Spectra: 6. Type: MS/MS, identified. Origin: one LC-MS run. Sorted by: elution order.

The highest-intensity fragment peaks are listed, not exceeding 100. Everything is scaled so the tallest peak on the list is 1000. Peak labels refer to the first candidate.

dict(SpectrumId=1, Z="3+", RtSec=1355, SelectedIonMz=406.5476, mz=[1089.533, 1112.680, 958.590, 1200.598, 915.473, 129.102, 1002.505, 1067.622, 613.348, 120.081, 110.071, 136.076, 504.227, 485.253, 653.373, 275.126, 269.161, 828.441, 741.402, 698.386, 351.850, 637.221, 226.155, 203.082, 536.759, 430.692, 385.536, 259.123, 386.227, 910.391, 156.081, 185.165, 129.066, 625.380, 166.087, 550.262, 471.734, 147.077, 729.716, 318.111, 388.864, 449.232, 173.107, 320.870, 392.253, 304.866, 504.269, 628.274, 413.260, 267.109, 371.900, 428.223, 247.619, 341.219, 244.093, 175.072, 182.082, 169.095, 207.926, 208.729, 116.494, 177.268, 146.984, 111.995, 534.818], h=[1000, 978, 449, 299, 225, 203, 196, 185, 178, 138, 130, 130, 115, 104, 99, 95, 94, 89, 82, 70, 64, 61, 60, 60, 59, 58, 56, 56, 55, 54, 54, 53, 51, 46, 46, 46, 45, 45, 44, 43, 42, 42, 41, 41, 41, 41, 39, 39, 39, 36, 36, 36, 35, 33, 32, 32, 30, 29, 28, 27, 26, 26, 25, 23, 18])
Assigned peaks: 120.081 is imm(F) | 136.076 is imm(Y) | 166.087 is y1 | 413.260 is internal QKR | 449.232 is y7-H2O(2+) | 485.253 is y3 | 536.759 is y9-NH3(2+) | 613.348 is y4 | 741.402 is y5 | 828.441 is y6 | 915.473 is y7 | 1002.505 is y8 | 1089.533 is y9
Assignment: KSSSSQKRYF
Match probability: 0.99
Molecular formula: C53H84N16O17
Calculated monoisotopic mass: 1216.6200 Da
Bond coverage: 8 of 9
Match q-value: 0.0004
Organism: Homo sapiens

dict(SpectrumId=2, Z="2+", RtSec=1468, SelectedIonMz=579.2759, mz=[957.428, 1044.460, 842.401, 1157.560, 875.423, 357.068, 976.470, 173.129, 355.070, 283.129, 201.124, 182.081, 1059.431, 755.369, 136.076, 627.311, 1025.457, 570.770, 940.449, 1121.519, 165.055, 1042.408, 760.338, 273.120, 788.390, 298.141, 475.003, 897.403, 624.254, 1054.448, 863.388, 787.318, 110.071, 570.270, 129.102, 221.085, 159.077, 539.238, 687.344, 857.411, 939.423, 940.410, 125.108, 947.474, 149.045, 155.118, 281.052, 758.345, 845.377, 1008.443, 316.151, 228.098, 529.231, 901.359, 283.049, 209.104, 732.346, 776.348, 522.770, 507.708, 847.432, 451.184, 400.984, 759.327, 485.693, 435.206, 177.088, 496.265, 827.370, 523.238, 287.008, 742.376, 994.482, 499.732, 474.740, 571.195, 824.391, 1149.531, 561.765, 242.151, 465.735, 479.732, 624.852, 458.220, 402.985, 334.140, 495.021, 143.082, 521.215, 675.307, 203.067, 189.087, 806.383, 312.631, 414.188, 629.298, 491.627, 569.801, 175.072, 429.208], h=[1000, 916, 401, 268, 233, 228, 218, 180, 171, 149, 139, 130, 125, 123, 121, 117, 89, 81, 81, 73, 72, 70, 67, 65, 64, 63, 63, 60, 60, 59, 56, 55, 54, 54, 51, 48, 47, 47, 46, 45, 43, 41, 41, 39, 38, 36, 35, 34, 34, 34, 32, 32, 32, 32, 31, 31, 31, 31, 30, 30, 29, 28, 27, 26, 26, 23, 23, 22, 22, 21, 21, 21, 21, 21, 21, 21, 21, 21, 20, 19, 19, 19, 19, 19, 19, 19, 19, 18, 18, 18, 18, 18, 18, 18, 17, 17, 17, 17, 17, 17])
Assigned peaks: 136.076 is imm(Y) | 173.129 is a2 | 175.072 is internal SD-CO | 182.081 is y1 | 189.087 is internal TS | 201.124 is b2 | 203.067 is internal SD | 283.129 is y2 | 298.141 is b3-H2O | 316.151 is b3 | 429.208 is b8-H2O(2+) | 479.732 is b9-H2O(2+) | 570.270 is p-H2O(2+) | 627.311 is y5 | 687.344 is b6 | 755.369 is y6 | 788.390 is b7 | 824.391 is y7-H2O | 842.401 is y7 | 847.432 is a8 | 857.411 is b8-H2O | 875.423 is b8 | 939.423 is y8-H2O | 940.410 is y8-NH3 | 957.428 is y8 | 976.470 is b9 | 1044.460 is y9
Assignment: LSDSQRTSTY
Match probability: 0.99
Molecular formula: C47H76N14O20
Calculated monoisotopic mass: 1156.5360 Da
Bond coverage: 9 of 9
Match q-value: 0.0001
Organism: Homo sapiens

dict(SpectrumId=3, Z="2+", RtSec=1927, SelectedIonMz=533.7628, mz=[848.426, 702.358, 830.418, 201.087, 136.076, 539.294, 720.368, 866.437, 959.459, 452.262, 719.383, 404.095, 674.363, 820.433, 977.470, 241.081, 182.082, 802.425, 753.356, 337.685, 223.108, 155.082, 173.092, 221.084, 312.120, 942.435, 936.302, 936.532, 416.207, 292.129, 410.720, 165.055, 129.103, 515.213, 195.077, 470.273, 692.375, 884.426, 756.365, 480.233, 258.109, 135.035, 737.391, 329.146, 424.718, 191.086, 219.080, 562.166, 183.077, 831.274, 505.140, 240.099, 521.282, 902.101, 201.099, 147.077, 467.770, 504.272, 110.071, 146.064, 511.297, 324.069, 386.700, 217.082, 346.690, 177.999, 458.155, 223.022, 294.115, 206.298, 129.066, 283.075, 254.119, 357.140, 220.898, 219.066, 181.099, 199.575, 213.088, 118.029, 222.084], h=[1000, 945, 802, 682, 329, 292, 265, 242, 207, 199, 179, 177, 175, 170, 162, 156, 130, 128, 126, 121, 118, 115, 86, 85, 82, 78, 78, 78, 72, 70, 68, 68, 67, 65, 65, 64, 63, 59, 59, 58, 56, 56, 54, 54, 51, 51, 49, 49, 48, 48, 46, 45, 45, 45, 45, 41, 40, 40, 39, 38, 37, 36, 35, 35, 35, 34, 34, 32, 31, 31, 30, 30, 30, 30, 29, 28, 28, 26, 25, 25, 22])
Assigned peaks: 136.076 is imm(Y) | 173.092 is a2 | 183.077 is b2-H2O | 201.087 is b2 | 240.099 is internal QE-H2O | 258.109 is internal QE | 292.129 is internal YQ | 329.146 is y3-H2O | 416.207 is b7-NH3(2+) | 424.718 is b7(2+) | 452.262 is b4-H2O | 470.273 is b4 | 480.233 is b8-H2O(2+) | 539.294 is b5-H2O | 692.375 is a6 | 702.358 is b6-H2O | 720.368 is b6 | 753.356 is y6 | 820.433 is a7 | 830.418 is b7-H2O | 848.426 is b7 | 866.437 is y7 | 959.459 is b8-H2O | 977.470 is b8
Assignment: EALRSYQEA
Match probability: 0.99
Molecular formula: C45H71N13O17
Calculated monoisotopic mass: 1065.5091 Da
Bond coverage: 6 of 8
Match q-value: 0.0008
Organism: Homo sapiens

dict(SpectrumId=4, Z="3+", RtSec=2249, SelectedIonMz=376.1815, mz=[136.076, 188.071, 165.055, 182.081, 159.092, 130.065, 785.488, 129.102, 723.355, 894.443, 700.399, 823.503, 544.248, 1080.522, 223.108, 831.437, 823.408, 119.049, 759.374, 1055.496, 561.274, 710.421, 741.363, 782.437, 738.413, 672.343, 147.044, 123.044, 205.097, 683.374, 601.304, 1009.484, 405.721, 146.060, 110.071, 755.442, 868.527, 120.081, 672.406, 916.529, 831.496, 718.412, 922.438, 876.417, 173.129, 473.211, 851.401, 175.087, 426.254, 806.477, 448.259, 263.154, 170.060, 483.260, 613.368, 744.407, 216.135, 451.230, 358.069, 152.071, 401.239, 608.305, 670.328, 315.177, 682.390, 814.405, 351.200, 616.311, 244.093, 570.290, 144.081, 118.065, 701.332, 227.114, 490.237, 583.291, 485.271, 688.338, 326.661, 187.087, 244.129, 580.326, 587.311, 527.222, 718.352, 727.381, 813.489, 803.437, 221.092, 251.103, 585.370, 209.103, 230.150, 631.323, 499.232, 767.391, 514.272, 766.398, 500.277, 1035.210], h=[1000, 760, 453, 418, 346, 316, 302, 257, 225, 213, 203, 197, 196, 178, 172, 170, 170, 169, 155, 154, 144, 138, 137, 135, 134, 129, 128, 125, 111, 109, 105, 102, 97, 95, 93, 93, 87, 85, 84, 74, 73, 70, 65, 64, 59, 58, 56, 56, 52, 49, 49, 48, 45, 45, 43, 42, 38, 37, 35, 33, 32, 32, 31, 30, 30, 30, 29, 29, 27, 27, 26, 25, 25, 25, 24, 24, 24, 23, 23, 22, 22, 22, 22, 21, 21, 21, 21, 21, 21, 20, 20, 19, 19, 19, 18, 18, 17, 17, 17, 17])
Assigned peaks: 136.076 is imm(Y) | 159.092 is imm(W) | 187.087 is y1-H2O | 205.097 is y1 | 315.177 is b3 | 473.211 is internal SRND | 514.272 is internal RNDK | 527.222 is b5-NH3 | 544.248 is b5 | 583.291 is y4 | 672.343 is b6 | 741.363 is b7-H2O | 759.374 is b7 | 894.443 is a8 | 922.438 is b8 | 1055.496 is y8
Assignment: ASRNDKSYW
Match probability: 0.99
Molecular formula: C49H71N15O16
Calculated monoisotopic mass: 1125.5203 Da
Bond coverage: 6 of 8
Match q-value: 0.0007
Organism: Homo sapiens

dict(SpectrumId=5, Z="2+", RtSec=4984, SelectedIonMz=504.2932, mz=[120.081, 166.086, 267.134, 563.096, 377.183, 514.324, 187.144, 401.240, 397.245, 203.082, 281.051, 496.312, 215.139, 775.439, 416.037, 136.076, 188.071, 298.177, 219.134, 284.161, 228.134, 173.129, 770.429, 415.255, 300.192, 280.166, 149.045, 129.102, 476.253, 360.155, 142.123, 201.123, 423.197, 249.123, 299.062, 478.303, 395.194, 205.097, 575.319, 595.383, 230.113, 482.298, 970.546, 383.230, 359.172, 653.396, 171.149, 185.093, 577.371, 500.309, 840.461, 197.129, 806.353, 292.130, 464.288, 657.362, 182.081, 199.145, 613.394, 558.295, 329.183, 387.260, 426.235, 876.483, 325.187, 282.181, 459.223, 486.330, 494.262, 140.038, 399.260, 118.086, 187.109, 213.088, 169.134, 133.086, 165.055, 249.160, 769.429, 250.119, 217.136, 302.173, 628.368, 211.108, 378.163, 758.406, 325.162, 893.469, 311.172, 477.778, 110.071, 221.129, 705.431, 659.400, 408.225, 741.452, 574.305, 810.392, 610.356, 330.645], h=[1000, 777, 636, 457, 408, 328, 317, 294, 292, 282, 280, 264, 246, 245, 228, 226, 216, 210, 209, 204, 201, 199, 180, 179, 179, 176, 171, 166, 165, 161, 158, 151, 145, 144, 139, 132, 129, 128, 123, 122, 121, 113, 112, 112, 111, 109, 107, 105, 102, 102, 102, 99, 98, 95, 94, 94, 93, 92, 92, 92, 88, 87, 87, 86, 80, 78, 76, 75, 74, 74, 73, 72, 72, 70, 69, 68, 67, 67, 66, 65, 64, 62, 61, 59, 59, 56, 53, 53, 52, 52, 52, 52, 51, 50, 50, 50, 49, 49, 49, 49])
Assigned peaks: 120.081 is imm(F) | 166.086 is y1 | 171.149 is internal VV-CO | 173.129 is internal TV-CO | 187.144 is a2 | 197.129 is b2-H2O | 199.145 is internal VV | 201.123 is internal TV | 215.139 is b2 | 228.134 is internal VQ | 230.113 is internal QT | 249.123 is y2-H2O | 267.134 is y2 | 282.181 is internal TVV-H2O | 284.161 is internal TTV-H2O | 298.177 is b3-H2O | 300.192 is internal TVV | 302.173 is internal TTV | 311.172 is internal VQT-H2O | 329.183 is internal VQT | 377.183 is y3-H2O | 378.163 is y3-NH3 | 387.260 is a4 | 395.194 is y3 | 397.245 is b4-H2O | 399.260 is internal TVVV | 401.240 is internal TTVV | 415.255 is b4 | 476.253 is y4-H2O | 486.330 is a5 | 494.262 is y4 | 496.312 is b5-H2O | 514.324 is b5 | 575.319 is y5-H2O | 595.383 is b6-H2O | 613.394 is b6 | 741.452 is b7 | 775.439 is y7-H2O | 876.483 is y8-H2O
Assignment: ITTVVVQTF
Match probability: 0.99
Molecular formula: C47H78N10O14
Calculated monoisotopic mass: 1006.5699 Da
Bond coverage: 6 of 8
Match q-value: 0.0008
Organism: Homo sapiens

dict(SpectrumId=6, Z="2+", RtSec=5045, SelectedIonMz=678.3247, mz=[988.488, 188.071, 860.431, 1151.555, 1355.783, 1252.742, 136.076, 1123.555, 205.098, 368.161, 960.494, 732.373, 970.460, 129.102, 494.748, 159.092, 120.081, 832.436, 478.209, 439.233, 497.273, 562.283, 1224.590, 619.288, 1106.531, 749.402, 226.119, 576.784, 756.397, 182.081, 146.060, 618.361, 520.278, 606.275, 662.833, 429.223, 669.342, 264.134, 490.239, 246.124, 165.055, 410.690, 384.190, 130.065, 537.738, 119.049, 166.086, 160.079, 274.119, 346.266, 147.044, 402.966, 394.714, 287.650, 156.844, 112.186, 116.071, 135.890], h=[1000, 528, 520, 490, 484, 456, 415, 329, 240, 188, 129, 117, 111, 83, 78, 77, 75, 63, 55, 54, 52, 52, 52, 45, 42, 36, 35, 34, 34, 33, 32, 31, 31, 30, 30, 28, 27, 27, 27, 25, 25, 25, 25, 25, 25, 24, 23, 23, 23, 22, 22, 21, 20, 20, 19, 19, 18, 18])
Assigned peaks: 136.076 is imm(Y) | 159.092 is imm(W) | 205.098 is y1 | 368.161 is y2 | 478.209 is y3-H2O | 494.748 is b8(2+) | 562.283 is y8(2+) | 619.288 is b5 | 732.373 is b6 | 832.436 is a7 | 860.431 is b7 | 960.494 is a8 | 988.488 is b8 | 1106.531 is y8-NH3 | 1123.555 is y8 | 1151.555 is b9
Assignment: MTTRELQQYW
Match probability: 0.99
Molecular formula: C60H90N16O18S
Calculated monoisotopic mass: 1354.6340 Da
Bond coverage: 6 of 9
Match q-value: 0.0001
Organism: Homo sapiens

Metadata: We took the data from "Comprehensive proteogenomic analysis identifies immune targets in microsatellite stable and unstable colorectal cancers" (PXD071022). The sample is from Homo sapiens. Sample details: material: primary tumor tissue (colon); clinical group: colorectal adenocarcinoma; extract: HLA class I peptides (W6/32 immunoprecipitation). No protease was used to prepare these peptides. Analysis was carried out on Orbitrap Ascend.